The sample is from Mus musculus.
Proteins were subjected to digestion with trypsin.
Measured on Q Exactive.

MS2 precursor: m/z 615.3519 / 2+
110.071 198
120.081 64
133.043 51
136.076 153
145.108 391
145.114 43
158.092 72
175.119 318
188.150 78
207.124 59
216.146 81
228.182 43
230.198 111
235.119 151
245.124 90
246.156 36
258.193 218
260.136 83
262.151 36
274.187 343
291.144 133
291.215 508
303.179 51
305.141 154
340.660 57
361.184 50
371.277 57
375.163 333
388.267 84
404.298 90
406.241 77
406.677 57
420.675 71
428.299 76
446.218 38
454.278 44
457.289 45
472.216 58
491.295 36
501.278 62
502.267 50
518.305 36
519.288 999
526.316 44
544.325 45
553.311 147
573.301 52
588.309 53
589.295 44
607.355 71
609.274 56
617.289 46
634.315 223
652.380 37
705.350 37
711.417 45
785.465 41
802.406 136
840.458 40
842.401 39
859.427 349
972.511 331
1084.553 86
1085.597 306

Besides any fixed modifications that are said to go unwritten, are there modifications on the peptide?
Yes. To be listed: an iTRAQ 4-plex tag on the N-terminus and deamidation on N6.

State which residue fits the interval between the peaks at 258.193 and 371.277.
The gap comes to 113.084. The residue that fits is leucine or isoleucine (L/I), residue mass 113.084.

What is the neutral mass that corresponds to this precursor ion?
1228.689 Da; that is (m/z − 1.00728) times 2.

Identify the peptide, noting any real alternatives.
(itraq4)-LLGPAN(deam)SGLSR, very strong

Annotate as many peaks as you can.
145.108 is cleaved tag; 158.092 is y1-NH3; 175.119 is y1; 230.198 is a1; 245.124 is y2-NH3; 258.193 is b1; 262.151 is y2; 371.277 is b2; 428.299 is b3; 501.278 is y5-H2O; 502.267 is y5-NH3; 519.288 is y5; 617.289 is y6-NH3; 634.315 is y6; 705.350 is y7; 711.417 is b6; 802.406 is y8; 842.401 is y9-NH3; 859.427 is y9; 972.511 is y10